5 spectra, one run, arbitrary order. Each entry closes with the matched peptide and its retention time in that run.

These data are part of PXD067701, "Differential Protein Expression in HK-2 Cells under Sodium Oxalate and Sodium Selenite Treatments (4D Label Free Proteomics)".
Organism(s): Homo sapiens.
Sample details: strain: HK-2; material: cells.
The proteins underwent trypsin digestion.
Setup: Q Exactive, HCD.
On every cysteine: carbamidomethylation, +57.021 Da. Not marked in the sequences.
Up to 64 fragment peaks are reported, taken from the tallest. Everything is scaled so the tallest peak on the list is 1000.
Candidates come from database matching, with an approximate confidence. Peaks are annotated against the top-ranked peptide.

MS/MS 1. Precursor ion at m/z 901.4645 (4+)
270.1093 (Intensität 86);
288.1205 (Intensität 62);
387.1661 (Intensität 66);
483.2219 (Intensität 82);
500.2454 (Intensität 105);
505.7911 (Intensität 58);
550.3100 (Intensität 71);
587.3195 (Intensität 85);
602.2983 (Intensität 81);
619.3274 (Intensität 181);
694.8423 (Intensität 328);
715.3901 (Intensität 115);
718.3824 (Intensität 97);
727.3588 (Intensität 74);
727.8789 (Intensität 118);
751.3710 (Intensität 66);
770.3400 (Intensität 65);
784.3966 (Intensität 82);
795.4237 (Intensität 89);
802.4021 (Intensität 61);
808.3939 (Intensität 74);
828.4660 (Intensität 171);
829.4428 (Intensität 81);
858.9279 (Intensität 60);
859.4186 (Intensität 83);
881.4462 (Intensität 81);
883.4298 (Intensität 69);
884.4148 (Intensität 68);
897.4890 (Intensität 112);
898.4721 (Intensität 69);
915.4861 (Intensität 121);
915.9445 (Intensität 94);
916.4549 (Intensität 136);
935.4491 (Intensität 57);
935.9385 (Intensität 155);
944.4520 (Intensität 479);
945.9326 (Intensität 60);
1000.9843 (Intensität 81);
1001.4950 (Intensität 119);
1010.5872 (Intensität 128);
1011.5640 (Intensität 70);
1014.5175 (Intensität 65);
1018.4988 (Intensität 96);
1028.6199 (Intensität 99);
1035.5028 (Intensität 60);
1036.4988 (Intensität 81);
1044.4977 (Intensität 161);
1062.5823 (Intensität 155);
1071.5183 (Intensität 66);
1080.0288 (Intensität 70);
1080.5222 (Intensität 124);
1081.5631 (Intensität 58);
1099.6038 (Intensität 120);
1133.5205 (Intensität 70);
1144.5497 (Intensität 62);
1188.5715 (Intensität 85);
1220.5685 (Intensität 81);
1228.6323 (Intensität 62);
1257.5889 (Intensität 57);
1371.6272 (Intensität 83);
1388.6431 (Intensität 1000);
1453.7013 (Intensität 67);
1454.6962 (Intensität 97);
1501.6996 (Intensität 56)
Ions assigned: 619.3274 is y6; 718.3824 is y7; 881.4462 is y8; 1018.4988 is y9; 1133.5205 is y10; 1220.5685 is y11; 1388.6431 is y13; 694.8423 is y13^2+; 751.3710 is y14^2+; 808.3939 is y15^2+; 858.9279 is y16^2+; 915.9445 is y17^2+; 944.4520 is y18^2+; 1000.9843 is y19^2+; 1044.4977 is y20^2+; 1080.0288 is y21^2+; 1144.5497 is y22^2+; 587.3195 is b5; 715.3901 is b6; 828.4660 is b7; 915.4861 is b8; 1099.6038 is b10; 602.2983 is y6-NH3; 1001.4950 is y9-NH3; 1371.6272 is y13-NH3; 935.4491 is y18-H2O^2+; 935.9385 is y18-NH3^2+; 1035.5028 is y20-H2O^2+; 1071.5183 is y21-NH3^2+; 897.4890 is b8-H2O; 898.4721 is b8-NH3; 1010.5872 is b9-H2O; 1011.5640 is b9-NH3; 270.1093 is internal AES-H2O; 288.1205 is internal AES; 1080.5222 is y21^2+ M+1
Interpretation: LITQMQLSLAESEASLGNTNIPASDHYVGPNGFK [99%]
Retention time: 107.3 min

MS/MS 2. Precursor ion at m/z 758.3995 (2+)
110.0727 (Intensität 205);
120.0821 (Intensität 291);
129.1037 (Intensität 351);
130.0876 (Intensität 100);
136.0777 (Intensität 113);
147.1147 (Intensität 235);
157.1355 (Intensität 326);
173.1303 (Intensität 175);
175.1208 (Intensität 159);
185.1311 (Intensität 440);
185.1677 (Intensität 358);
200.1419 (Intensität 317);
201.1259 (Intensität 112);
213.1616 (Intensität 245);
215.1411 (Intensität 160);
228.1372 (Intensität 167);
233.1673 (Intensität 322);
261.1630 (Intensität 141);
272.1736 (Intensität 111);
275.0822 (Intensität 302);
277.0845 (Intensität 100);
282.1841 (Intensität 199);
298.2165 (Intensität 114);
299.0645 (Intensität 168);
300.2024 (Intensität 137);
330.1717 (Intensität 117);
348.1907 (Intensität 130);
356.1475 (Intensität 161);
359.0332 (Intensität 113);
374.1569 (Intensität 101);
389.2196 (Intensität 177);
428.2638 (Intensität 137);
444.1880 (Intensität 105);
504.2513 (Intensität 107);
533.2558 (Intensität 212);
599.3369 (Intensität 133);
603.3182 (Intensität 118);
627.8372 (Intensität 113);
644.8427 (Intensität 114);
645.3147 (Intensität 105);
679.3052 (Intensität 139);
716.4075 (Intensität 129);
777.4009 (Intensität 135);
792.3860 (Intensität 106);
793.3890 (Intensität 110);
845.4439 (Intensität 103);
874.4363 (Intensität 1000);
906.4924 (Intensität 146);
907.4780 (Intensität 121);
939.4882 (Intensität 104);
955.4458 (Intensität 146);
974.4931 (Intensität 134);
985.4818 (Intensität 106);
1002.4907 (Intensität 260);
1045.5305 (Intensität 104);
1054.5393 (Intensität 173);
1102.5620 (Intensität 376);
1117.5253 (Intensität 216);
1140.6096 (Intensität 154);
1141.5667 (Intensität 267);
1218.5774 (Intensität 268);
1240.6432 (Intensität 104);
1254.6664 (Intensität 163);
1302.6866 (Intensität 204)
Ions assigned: 175.1208 is y1; 272.1736 is y2; 533.2558 is y4; 874.4363 is y7; 1002.4907 is y8; 1117.5253 is y9; 1218.5774 is y10; 185.1311 is b2; 298.2165 is b3; 985.4818 is y8-NH3; 157.1355 is a2; 330.1717 is internal LTD
Interpretation: AILTDQPMICTPR [99%]
Probable second peptide in the scan: LVSIGAEEIVDGNAK, charge 2, m/z 757.92; its peaks: 147.1147 is y1; 213.1616 is b2; 389.2196 is y4; 603.3182 is y6; 845.4439 is y8; 974.4931 is y9; 1045.5305 is y10
Retention time: 51.5 min

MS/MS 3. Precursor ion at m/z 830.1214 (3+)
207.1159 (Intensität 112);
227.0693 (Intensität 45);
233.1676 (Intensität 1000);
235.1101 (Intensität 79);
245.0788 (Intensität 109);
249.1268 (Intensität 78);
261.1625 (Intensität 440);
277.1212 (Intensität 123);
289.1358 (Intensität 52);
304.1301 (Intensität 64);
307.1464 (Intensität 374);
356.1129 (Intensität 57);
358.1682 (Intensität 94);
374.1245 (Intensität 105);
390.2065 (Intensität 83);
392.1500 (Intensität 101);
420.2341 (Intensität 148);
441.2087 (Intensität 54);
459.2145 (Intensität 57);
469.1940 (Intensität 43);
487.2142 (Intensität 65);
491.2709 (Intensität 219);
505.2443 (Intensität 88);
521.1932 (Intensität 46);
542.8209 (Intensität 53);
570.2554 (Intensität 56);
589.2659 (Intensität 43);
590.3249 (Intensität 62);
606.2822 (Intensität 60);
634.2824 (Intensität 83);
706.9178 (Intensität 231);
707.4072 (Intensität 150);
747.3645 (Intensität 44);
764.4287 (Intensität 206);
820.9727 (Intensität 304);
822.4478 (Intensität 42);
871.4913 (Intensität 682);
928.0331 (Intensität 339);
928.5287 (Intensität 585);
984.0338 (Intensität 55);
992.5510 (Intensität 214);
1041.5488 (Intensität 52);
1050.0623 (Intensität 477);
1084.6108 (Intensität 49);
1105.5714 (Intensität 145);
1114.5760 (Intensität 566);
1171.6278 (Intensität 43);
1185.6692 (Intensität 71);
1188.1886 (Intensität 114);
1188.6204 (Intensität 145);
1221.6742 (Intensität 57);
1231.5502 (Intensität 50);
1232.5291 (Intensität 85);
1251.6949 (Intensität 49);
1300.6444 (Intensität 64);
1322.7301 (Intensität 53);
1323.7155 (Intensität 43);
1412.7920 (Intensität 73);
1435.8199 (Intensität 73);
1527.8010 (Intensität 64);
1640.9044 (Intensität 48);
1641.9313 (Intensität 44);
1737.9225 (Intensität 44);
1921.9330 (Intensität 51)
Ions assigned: 307.1464 is y2; 420.2341 is y3; 491.2709 is y4; 590.3249 is y5; 928.5287 is y8; 1084.6108 is y9; 542.8209 is y9^2+; 1185.6692 is y10; 1412.7920 is y12; 706.9178 is y12^2+; 1527.8010 is y13; 764.4287 is y13^2+; 1640.9044 is y14; 820.9727 is y14^2+; 871.4913 is y15^2+; 928.0331 is y16^2+; 992.5510 is y17^2+; 1050.0623 is y18^2+; 1114.5760 is y19^2+; 261.1625 is b2; 390.2065 is b3; 634.2824 is b5; 747.3645 is b6; 1171.6278 is b20^2+; 289.1358 is y2-H2O; 984.0338 is y17-NH3^2+; 1041.5488 is y18-NH3^2+; 1105.5714 is y19-H2O^2+; 487.2142 is b4-H2O; 233.1676 is a2; 606.2822 is a5; 227.0693 is internal ED-H2O; 245.0788 is internal ED; 249.1268 is internal FE-CO; 277.1212 is internal FE; 356.1129 is internal EDE-H2O; 374.1245 is internal EDE; 392.1500 is internal FED; 459.2145 is internal DELT; 521.1932 is internal FEDE
Interpretation: LFEDELTLDNLTRPQLVALCK [99%]
Retention time: 124.0 min

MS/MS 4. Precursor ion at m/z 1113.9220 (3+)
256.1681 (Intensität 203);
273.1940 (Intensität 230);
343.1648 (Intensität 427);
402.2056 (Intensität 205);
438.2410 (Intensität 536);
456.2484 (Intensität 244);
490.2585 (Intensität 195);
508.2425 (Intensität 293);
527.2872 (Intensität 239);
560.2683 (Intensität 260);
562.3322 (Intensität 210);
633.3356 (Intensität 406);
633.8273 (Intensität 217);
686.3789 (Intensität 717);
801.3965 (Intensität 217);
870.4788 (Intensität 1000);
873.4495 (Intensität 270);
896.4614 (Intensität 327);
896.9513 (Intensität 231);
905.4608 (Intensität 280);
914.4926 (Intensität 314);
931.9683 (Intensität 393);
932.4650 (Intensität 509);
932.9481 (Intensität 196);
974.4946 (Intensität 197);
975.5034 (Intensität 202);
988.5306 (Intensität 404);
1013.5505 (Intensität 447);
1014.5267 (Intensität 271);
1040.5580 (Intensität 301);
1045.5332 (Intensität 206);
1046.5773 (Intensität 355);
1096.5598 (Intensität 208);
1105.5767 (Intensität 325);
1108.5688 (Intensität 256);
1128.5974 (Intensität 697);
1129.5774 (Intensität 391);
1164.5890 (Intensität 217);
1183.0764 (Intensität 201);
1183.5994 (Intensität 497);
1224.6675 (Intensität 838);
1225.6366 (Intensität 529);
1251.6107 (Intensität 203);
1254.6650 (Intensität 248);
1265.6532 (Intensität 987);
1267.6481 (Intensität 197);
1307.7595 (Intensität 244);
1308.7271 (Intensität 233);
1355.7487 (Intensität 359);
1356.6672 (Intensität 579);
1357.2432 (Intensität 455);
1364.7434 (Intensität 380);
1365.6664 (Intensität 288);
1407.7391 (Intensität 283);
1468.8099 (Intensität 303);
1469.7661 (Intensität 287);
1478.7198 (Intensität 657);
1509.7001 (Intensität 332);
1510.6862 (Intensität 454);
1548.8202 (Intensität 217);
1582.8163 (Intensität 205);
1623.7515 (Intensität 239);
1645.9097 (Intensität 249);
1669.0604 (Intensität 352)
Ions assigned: 686.3789 is y5; 801.3965 is y6; 914.4926 is y7; 1013.5505 is y8; 1128.5974 is y9; 1265.6532 is y10; 633.3356 is y10^2+; 1364.7434 is y11; 1548.8202 is y13; 1183.0764 is y19^2+; 1251.6107 is y20^2+; 1356.6672 is y22^2+; 343.1648 is b3; 456.2484 is b4; 527.2872 is b5; 896.4614 is b15^2+; 931.9683 is b16^2+; 988.5306 is b17^2+; 1469.7661 is b25^2+; 1105.5767 is y18-H2O^2+; 438.2410 is b4-H2O; 932.4650 is b16^2+ M+1
Interpretation: NIDLATPLHHTWTYQALVHDVLDFHLNR [99%]
Retention time: 136.3 min

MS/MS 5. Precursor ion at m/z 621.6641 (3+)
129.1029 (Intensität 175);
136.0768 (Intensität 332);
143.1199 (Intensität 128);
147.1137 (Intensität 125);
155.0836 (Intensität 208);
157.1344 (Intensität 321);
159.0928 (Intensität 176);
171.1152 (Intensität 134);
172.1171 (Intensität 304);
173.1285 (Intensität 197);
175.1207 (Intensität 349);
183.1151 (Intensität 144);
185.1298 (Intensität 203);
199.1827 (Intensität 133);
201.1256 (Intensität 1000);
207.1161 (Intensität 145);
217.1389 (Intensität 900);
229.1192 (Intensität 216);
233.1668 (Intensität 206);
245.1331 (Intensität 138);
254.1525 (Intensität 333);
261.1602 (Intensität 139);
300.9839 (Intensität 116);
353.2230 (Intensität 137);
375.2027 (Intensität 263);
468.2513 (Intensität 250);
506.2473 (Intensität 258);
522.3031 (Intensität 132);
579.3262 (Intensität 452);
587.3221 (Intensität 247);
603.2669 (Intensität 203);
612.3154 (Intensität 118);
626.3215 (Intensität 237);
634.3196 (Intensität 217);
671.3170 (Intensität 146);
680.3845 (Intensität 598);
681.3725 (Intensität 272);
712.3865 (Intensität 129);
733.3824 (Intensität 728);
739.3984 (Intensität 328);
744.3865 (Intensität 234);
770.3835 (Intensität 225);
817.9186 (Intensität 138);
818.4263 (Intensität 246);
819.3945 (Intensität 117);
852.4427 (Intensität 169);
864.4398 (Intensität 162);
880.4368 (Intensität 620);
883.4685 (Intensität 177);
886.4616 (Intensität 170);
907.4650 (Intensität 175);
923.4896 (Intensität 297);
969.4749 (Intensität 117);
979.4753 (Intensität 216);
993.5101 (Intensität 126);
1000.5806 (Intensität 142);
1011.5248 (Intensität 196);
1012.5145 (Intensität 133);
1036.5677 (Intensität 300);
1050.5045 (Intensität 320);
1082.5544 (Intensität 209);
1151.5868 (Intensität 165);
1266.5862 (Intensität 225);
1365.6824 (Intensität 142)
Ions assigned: 175.1207 is y1; 375.2027 is y3; 506.2473 is y4; 880.4368 is y7; 993.5101 is y8; 1151.5868 is y10; 1365.6824 is y12; 245.1331 is b2; 603.2669 is y5-NH3; 579.3262 is b6-H2O; 852.4427 is b9-H2O; 217.1389 is a2; 254.1525 is internal PGV
Interpretation: MIPGVVDTGLFINMAER [99%]
Probable second peptide in the scan: DALSHFVIAGAVTGSLFR, charge 3, m/z 621.01; its peaks: 522.3031 is y4; 671.3170 is b6; 770.3835 is b7; 883.4685 is b8; 1011.5248 is b10
Retention time: 135.5 min